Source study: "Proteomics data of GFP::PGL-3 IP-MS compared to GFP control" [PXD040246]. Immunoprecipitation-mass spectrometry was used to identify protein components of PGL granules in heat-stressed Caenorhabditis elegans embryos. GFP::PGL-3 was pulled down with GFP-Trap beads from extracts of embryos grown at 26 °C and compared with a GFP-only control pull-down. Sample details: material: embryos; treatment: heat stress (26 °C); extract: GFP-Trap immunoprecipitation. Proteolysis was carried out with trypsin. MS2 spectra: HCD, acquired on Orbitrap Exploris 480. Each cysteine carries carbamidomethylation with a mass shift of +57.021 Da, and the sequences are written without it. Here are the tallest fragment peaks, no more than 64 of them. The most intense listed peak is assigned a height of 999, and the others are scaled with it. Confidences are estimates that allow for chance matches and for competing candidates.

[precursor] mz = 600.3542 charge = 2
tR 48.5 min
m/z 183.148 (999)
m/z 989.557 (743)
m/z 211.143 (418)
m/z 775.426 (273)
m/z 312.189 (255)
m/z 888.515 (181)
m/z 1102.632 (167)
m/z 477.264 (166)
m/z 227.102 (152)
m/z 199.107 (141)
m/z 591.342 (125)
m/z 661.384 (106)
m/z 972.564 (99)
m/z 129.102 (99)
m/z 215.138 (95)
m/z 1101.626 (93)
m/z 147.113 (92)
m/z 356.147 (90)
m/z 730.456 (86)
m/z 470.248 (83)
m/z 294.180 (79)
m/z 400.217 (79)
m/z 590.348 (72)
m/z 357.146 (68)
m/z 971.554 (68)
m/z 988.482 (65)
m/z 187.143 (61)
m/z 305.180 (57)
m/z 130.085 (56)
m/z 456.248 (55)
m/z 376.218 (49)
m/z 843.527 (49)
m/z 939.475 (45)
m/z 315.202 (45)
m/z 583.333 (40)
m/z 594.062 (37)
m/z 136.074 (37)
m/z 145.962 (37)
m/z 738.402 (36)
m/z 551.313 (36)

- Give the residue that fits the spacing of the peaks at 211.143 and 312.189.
  gap=101.046; residue=threonine (T); residue mass=101.048

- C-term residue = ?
  Lysine, i.e. K.

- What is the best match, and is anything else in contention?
  PITLNAITAASK
Confidence in the match: firm, 99%
Runners-up: none close

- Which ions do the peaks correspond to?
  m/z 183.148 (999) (a(2))
m/z 989.557 (743) (y(10))
m/z 211.143 (418) (b(2))
m/z 775.426 (273) (y(8))
m/z 312.189 (255) (b(3))
m/z 888.515 (181) (y(9))
m/z 1102.632 (167) (y(11))
m/z 477.264 (166) (y(5))
m/z 227.102 (152) (unknown)
m/z 199.107 (141) (unknown)
m/z 591.342 (125) (precursor-H2O^2+)
m/z 661.384 (106) (y(7))
m/z 972.564 (99) (unknown)
m/z 129.102 (99) (y(1)-H2O)
m/z 215.138 (95) (int. IT)
m/z 1101.626 (93) (unknown)
m/z 147.113 (92) (y(1))
m/z 356.147 (90) (unknown)
m/z 730.456 (86) (unknown)
m/z 470.248 (83) (unknown)
m/z 294.180 (79) (b(3)-H2O)
m/z 400.217 (79) (int. TLNA)
m/z 590.348 (72) (y(6))
m/z 357.146 (68) (unknown)
m/z 971.554 (68) (y(10)-H2O)
m/z 988.482 (65) (unknown)
m/z 187.143 (61) (int. IT-CO)
m/z 305.180 (57) (y(3))
m/z 130.085 (56) (y(1)-NH3)
m/z 456.248 (55) (unknown)
m/z 376.218 (49) (y(4))
m/z 843.527 (49) (unknown)
m/z 939.475 (45) (unknown)
m/z 315.202 (45) (unknown)
m/z 583.333 (40) (unknown)
m/z 594.062 (37) (unknown)
m/z 136.074 (37) (unknown)
m/z 145.962 (37) (unknown)
m/z 738.402 (36) (unknown)
m/z 551.313 (36) (unknown)

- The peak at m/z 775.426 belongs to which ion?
  The signal at m/z 775.426 corresponds to y(8), namely the last 8 residues (NAITAASK), charge 1+.

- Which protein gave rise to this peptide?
  Probable electron transfer flavoprotein subunit alpha, mitochondrial (F27D4.1, Q93615), residues 36 to 47.

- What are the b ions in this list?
  b2 and b3.